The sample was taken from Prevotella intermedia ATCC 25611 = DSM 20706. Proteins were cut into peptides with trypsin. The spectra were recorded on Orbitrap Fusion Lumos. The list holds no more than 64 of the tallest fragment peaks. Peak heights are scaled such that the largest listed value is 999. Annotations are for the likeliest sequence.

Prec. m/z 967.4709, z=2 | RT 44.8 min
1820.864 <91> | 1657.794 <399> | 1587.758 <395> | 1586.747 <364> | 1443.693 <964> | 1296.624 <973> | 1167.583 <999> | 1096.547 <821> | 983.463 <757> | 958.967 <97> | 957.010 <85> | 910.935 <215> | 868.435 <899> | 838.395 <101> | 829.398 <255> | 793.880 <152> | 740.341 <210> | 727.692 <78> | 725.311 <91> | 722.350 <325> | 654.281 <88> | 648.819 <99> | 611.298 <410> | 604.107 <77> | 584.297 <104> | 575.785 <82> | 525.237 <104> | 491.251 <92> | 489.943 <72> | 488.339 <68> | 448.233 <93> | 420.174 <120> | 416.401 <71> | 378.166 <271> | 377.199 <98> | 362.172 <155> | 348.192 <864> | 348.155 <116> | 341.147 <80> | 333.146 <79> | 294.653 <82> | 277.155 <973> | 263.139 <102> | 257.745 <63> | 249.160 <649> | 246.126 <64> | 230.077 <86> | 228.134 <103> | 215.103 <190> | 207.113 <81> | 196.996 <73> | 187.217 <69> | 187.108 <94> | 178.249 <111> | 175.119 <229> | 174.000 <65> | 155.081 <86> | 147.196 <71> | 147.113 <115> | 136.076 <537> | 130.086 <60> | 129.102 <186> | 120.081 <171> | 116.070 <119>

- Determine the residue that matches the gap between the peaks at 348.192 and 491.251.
  gap=143.059; residue=glutamate (E) with methylation; residue mass=143.058

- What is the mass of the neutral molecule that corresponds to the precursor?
  First m/z − 1.00728, then × 2: 1932.927 Da.

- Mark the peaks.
  175.12 (y1 +R); 377.20 (y3 +AM); 448.23 (y4 +A); 611.30 (y5 +Y); 740.34 (y6 +E); 868.44 (y7 +K); 983.46 (y8 +D); 1096.55 (y9 +L); 1167.58 (y10 +A); 584.30 (y10^2+); 1296.62 (y11 +E); 648.82 (y11^2+); 1443.69 (y12 +F); 722.35 (y12^2+); 1586.75 (y13 +E[+14.0157]); 793.88 (y13^2+); 1657.79 (y14 +A); 829.40 (y14^2+); 1820.86 (y15 +Y); 910.94 (y15^2+); 277.16 (b2 +IY); 348.19 (b3 +A); 491.25 (b4 +E[+14.0157]); 838.40 (b7 +FEA); 575.79 (y10-17^2+); 249.16 (a2); 958.97 (prec-17^2+); 187.11 (AE[+14.0157]-28 internal); 215.10 (AE[+14.0157] internal); 348.16 (FEA internal); 362.17 (AE[+14.0157]F internal); 378.17 (YAE[+14.0157] internal); 420.17 (E[+14.0157]FE internal); 525.24 (YAE[+14.0157]F internal); 120.08 (F immonium); 136.08 (Y immonium); 1587.76 (y13 isotope)

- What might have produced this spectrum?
  * IYAE[+14.0157]FEALDKEYAAMR: 90%

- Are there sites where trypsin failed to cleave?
  Yes, 1; the enzyme did not cut after K10.

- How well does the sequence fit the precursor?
  -1.0 ppm, based on a calculated m/z of 967.4719.

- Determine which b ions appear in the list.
  b2, b3, b4 and b7.

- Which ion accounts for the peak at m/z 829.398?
  Peak m/z 829.398 -> y14^2+: the last 14 residues (AEFEALDKEYAAMR), charge 2+.